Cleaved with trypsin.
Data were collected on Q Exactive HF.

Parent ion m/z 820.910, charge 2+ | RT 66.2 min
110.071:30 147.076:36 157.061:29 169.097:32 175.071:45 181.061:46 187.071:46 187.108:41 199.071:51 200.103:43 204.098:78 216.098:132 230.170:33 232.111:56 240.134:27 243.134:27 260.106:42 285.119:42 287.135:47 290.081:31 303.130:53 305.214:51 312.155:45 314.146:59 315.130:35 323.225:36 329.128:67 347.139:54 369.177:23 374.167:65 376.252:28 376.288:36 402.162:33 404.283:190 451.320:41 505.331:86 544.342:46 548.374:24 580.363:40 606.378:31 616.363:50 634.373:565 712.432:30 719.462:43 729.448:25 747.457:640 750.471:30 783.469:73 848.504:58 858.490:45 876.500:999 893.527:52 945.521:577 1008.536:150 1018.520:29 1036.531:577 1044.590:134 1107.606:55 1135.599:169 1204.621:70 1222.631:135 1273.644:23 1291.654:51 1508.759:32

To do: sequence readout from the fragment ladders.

The precursor's neutral mass is 1639.805 Da, given m/z 820.910 and charge 2+.

b ions: N-terminus first, starting mass one proton (1.007):
b1 404.283: +403.276 = V with the terminal +304.21
b2 505.331: +101.048 = T
b3 634.373: +129.042 = E
b4 747.457: +113.084 = L/I
b5 876.500: +129.043 = E
b6 1036.531: +160.031 = C(+57.02)
b7 1135.599: +99.068 = V
b8 1222.631: +87.032 = S
b? 1508.759: +286.128 = a gap that this step does not resolve
From the final b ion to the whole peptide (MH+ minus water): 114.04 = N

These steps get as far as [+304.2071]-VTELEC[+57.0215]VS<gap 286.128>N, leaving the gaps open. L stands for leucine or isoleucine, which have the same mass.

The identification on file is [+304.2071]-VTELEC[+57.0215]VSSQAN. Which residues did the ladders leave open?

286.128 Da is SQA, whose residues add up to 286.128.
Peptide mass: 1639.805 Da (calculated).

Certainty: almost certain
Fragment assignments: int SS-CO at 147.076, int SS-H2O at 157.061, int VS-H2O at 169.097, int SS at 175.071, y2-NH3 at 187.071, int VS at 187.108, int QA at 200.103, y2 at 204.098, int SQ at 216.098, int C[+57.0215]V-CO at 232.111, int EL at 243.134, int C[+57.0215]V at 260.106, int SSQ-H2O at 285.119, int SQA at 287.135, int EC[+57.0215] at 290.081, int SSQ at 303.130, cleaved tag at 305.214, y3-H2O at 314.146, y3-NH3 at 315.130, int C[+57.0215]VS-H2O at 329.128, int C[+57.0215]VS at 347.139, int SSQA at 374.167, a1 at 376.288, y4-NH3 at 402.162, b1 at 404.283, b2 at 505.331, a3 at 606.378, b3-H2O at 616.363, b3 at 634.373, a4 at 719.462, b4-H2O at 729.448, b4 at 747.457, a5 at 848.504, b5-H2O at 858.490, b5 at 876.500, a6 at 1008.536, b6-H2O at 1018.520, b6 at 1036.531, a7 at 1107.606, b7 at 1135.599, b8-H2O at 1204.621, b8 at 1222.631, b9-H2O at 1291.654, b11 at 1508.759